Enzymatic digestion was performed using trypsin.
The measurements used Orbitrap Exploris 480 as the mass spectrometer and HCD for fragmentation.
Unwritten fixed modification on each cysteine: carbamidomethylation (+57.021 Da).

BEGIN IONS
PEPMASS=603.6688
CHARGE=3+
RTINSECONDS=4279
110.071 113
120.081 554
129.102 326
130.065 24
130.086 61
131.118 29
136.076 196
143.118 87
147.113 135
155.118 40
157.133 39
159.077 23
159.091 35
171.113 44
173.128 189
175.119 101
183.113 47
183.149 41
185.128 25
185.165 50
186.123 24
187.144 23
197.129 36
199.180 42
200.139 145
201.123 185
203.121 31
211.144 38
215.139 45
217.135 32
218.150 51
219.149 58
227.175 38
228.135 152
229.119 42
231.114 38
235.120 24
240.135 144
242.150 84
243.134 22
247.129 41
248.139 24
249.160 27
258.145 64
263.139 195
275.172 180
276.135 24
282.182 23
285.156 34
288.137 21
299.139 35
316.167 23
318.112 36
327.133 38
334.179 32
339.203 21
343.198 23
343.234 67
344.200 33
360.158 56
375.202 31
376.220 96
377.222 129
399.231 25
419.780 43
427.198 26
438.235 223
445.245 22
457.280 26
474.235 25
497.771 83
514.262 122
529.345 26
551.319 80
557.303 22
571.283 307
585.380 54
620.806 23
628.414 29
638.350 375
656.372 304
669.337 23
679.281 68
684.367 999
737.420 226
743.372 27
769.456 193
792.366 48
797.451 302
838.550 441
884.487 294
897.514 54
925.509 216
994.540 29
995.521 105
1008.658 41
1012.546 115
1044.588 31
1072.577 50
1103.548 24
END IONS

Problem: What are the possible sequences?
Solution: RELDGLIQFVSIYGAK (0.99)

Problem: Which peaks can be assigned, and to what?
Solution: y_1 (147.113) | y_2 (218.150) | y_3 (275.172) | y_4 (438.235) | y_5 (551.319) | y_6 (638.350) | y_7 (737.420) | y_8 (884.487) | y_9 (1012.546) | b_3 (399.231) | b_4 (514.262) | b_5 (571.283) | b_6 (684.367) | b_7 (797.451) | b_8 (925.509) | b_9 (1072.577) | y_1-18 (129.102) | y_1-17 (130.086) | y_2-18 (200.139) | y_2-17 (201.123) | y_3-17 (258.145) | y_9-18 (994.540) | y_9-17 (995.521) | y_9-18(2+) (497.771) | a_6 (656.372) | a_7 (769.456) | a_8 (897.514) | a_9 (1044.588) | GL-28 internal (143.118) | GL internal (171.113) | LI-28 internal (199.180) | EL-28 internal (215.139) | LI internal (227.175) | LD internal (229.119) | IQ internal (242.150) | EL internal (243.134) | QF-28 internal (248.139) | QF internal (276.135) | QFV internal (375.202) | imm(F) (120.081) | imm(Y) (136.076)

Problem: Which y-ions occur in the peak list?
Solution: y1, y2, y3, y4, y5, y6, y7, y8 and y9.

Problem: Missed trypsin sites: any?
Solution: 1 left uncut: after R1.